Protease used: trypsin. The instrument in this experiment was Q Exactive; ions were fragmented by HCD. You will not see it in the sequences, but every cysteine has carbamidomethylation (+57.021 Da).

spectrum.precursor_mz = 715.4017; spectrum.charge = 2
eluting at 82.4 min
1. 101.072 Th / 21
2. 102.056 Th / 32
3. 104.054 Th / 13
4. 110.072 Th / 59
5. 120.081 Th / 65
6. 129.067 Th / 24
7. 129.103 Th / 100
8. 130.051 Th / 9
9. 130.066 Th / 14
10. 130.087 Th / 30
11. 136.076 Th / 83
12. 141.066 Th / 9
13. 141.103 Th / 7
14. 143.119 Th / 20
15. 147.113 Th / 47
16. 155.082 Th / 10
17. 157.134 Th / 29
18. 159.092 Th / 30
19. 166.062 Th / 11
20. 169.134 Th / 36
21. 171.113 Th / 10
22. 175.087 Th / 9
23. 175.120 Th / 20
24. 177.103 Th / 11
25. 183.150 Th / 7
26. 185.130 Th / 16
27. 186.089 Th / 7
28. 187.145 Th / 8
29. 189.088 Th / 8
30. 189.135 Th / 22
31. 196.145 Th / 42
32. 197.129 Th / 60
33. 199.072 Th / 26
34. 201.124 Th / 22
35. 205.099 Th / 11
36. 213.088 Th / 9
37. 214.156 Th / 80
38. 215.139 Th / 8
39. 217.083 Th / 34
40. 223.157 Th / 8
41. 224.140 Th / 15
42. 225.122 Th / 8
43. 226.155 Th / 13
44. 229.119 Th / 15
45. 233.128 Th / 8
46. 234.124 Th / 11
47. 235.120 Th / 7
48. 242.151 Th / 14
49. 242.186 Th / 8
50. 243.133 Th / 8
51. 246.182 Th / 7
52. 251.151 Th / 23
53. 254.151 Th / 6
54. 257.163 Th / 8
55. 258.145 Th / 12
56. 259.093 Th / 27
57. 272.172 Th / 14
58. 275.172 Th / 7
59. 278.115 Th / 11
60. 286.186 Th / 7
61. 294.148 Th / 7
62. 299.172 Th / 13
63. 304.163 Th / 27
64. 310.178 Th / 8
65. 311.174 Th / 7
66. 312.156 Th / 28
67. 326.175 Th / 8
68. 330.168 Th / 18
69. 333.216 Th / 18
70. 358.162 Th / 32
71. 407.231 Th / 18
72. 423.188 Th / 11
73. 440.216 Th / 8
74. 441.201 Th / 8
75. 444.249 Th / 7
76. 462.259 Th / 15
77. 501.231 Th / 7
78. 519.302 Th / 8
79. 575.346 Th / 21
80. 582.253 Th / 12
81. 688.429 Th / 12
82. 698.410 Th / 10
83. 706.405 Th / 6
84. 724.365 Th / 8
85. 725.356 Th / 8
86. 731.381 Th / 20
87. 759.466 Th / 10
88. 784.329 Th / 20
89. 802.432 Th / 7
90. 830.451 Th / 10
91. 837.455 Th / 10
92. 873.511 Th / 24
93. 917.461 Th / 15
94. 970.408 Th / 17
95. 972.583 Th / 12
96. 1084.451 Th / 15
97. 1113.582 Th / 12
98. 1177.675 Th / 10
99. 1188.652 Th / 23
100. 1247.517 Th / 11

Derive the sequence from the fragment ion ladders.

The precursor has m/z 715.4017 and charge 2+, which gives a neutral mass of 1428.789 Da.

y series, read from the C-terminus, beginning at water plus a proton (19.018):
y1 147.113: +128.095 = K
y2 246.182: +99.069 = V
y3 333.216: +87.034 = S
y4 462.259: +129.043 = E
y5 575.346: +113.087 = L/I
y6 688.429: +113.083 = L/I
y7 759.466: +71.037 = A
y8 873.511: +114.045 = N
y9 972.583: +99.072 = V
y11 1188.652: +216.069 = a gap, perhaps D + T, or E + S
From the last y ion up to MH+: 241.14 = a gap, perhaps L/I + Q

Combined: <241.14><216.069>VNALLESVK. These steps give only the mass of each gap. Mass does not tell L from I, so L stands for either.

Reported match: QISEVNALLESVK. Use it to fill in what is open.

241.14 Da is QI, whose residues add up to 241.143.
216.069 Da is SE, whose residues add up to 216.075.
The whole peptide comes to 1428.782 Da, against 1428.789 measured.

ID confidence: 0.99
Fragment ions:
147.11,y1+
246.18,y2+
333.22,y3+
462.26,y4+
575.35,y5+
688.43,y6+
759.47,y7+
873.51,y8+
972.58,y9+
1188.65,y11+
242.15,b2+
129.10,y1-H2O+
130.09,y1-NH3+
444.25,y4-H2O+
224.14,b2-H2O+
225.12,b2-NH3+
311.17,b3-H2O+
312.16,b3-NH3+
440.22,b4-H2O+
441.20,b4-NH3+
724.37,b7-H2O+
725.36,b7-NH3+
837.46,b8-H2O+
101.07,a1+
214.16,a2+
706.41,precursor-H2O++
299.17,int(NAL)
330.17,int(ISE)
102.06,immonium E